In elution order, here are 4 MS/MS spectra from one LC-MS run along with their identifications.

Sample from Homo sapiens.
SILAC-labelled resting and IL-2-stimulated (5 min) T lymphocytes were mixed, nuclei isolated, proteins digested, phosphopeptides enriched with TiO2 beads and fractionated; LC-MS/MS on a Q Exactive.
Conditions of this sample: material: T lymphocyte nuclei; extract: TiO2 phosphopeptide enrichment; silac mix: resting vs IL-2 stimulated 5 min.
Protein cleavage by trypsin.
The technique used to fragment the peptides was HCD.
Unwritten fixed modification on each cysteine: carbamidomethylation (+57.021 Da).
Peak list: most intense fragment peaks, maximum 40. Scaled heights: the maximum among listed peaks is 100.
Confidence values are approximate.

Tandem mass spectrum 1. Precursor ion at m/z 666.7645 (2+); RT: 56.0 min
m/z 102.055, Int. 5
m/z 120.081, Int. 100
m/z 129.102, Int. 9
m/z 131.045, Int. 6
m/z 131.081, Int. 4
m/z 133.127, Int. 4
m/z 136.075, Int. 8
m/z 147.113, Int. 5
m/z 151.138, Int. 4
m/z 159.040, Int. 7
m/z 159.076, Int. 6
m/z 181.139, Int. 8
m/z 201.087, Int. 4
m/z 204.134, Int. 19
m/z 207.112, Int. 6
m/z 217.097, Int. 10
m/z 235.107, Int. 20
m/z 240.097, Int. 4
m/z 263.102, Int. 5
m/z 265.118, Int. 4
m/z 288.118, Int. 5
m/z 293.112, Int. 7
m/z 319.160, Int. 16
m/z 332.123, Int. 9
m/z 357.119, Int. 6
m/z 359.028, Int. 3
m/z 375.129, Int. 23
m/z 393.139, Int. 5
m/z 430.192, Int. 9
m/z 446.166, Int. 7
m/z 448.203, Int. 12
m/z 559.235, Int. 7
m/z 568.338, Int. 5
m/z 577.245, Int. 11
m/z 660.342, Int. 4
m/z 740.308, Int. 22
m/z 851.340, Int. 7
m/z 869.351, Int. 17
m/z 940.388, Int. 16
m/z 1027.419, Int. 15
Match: [Carbamyl]-DFSAEYEEDGK, confident
Ion assignments: 102.055 is imm(E); 120.081 is imm(F); 129.102 is y1-H2O; 131.045 is a1; 131.081 is internal SA-CO; 136.075 is imm(Y); 147.113 is y1; 159.040 is b1; 159.076 is internal SA; 201.087 is internal AE; 204.134 is y2; 207.112 is internal FS-CO; 217.097 is internal FS-H2O; 235.107 is internal FS; 265.118 is internal EY-CO; 288.118 is internal SAE; 293.112 is internal EY; 319.160 is y3; 375.129 is b3-H2O; 393.139 is b3; 430.192 is y4-H2O; 446.166 is b4-H2O; 448.203 is y4; 559.235 is y5-H2O; 577.245 is y5; 740.308 is y6; 851.340 is y7-H2O; 869.351 is y7; 940.388 is y8; 1027.419 is y9

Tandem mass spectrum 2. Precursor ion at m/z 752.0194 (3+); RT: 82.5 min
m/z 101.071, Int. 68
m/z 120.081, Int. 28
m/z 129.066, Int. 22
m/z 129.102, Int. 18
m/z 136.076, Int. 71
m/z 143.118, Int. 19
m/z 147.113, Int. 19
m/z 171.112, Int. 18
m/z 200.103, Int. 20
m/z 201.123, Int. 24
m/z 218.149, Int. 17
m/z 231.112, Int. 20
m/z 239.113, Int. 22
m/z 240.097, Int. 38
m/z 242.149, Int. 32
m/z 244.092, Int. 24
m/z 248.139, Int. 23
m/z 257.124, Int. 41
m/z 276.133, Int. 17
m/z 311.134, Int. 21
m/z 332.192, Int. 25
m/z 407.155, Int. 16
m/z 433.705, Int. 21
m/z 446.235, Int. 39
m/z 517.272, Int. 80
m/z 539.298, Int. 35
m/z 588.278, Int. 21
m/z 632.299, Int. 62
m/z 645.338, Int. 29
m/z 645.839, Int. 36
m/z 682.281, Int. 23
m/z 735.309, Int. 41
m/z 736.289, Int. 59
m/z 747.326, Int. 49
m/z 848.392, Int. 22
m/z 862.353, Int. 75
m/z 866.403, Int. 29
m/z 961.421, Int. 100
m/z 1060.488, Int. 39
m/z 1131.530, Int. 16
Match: QFYDQALQQAVVDDDANNAK isolated at M+1, fairly confident
Ion assignments: 101.071 is a1; 120.081 is imm(F); 129.102 is y1-H2O; 136.076 is imm(Y); 143.118 is internal AV-CO; 147.113 is y1; 171.112 is internal AV; 200.103 is internal QA; 201.123 is y2-NH3; 218.149 is y2; 242.149 is internal LQ; 244.092 is internal DQ; 248.139 is a2; 257.124 is internal QQ; 276.133 is b2; 332.192 is y3; 407.155 is internal YDQ; 446.235 is y4; 517.272 is y5; 632.299 is y6; 682.281 is b5; 735.309 is b6-H2O; 736.289 is b6-NH3; 747.326 is y7; 848.392 is b7-H2O; 862.353 is y8; 866.403 is b7; 961.421 is y9; 1060.488 is y10; 1131.530 is y11

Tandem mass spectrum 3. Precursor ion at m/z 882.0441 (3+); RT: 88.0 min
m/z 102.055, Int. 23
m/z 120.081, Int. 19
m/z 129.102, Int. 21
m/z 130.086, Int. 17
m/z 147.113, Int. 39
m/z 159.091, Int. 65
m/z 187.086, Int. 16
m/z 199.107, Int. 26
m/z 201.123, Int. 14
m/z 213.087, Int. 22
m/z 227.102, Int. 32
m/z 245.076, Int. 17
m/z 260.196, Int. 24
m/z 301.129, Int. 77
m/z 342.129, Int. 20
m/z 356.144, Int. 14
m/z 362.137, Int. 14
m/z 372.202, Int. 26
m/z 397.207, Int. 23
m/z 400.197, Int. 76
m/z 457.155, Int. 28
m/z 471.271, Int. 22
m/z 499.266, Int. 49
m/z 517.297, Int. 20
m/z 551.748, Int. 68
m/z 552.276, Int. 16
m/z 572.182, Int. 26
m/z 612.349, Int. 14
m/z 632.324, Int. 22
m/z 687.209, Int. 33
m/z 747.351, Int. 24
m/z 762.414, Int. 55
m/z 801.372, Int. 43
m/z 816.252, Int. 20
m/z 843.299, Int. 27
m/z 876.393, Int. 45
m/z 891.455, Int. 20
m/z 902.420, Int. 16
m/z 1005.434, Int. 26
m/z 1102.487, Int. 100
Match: GGWVVINPDEDDDEPEEDDQEIK isolated at M+1, fairly confident
Ion assignments: 102.055 is imm(E); 129.102 is y1-H2O; 130.086 is y1-NH3; 147.113 is y1; 159.091 is imm(W); 199.107 is internal EP-CO; 213.087 is internal PD; 227.102 is internal EP; 245.076 is internal DE; 260.196 is y2; 301.129 is b3; 342.129 is internal PDE; 356.144 is internal EPE; 372.202 is a4; 400.197 is b4; 457.155 is internal PDED; 471.271 is a5; 499.266 is b5; 517.297 is y4; 551.748 is y9^2+; 572.182 is internal PDEDD; 612.349 is b6; 632.324 is y5; 687.209 is internal PDEDDD; 747.351 is y6; 876.393 is y7; 1005.434 is y8; 1102.487 is y9

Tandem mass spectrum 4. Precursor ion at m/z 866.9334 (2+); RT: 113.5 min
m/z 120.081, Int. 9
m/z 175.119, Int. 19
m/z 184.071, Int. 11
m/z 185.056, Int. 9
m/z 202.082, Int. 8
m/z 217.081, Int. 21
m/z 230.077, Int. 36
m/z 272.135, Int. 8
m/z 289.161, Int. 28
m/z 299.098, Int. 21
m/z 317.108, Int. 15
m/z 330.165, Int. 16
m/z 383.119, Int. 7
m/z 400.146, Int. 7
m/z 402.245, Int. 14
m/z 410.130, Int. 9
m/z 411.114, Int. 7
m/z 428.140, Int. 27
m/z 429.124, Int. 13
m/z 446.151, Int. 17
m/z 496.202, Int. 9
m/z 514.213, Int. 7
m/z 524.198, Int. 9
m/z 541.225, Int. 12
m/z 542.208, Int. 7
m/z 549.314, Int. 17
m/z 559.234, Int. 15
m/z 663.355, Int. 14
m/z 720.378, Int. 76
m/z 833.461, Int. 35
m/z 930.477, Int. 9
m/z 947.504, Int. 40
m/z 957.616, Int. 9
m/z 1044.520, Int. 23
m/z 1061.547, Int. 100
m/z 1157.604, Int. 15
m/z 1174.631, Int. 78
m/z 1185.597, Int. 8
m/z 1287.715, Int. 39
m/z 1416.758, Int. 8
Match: NN[Deamidated]SELLNNLGNFINR, fairly confident; alternatively N[Deamidated]NSELLNNLGNFINR, doubtful
Same sequence; the site is what is uncertain.
Ion assignments for the first candidate: 120.081 is imm(F); 175.119 is y1; 202.082 is a2; 217.081 is internal SE; 230.077 is b2; 272.135 is y2-NH3; 289.161 is y2; 299.098 is b3-H2O; 317.108 is b3; 330.165 is internal SEL; 402.245 is y3; 428.140 is b4-H2O; 429.124 is b4-NH3; 446.151 is b4; 541.225 is b5-H2O; 542.208 is b5-NH3; 549.314 is y4; 559.234 is b5; 663.355 is y5; 720.378 is y6; 833.461 is y7; 930.477 is y8-NH3; 947.504 is y8; 1044.520 is y9-NH3; 1061.547 is y9; 1157.604 is y10-NH3; 1174.631 is y10; 1287.715 is y11; 1416.758 is y12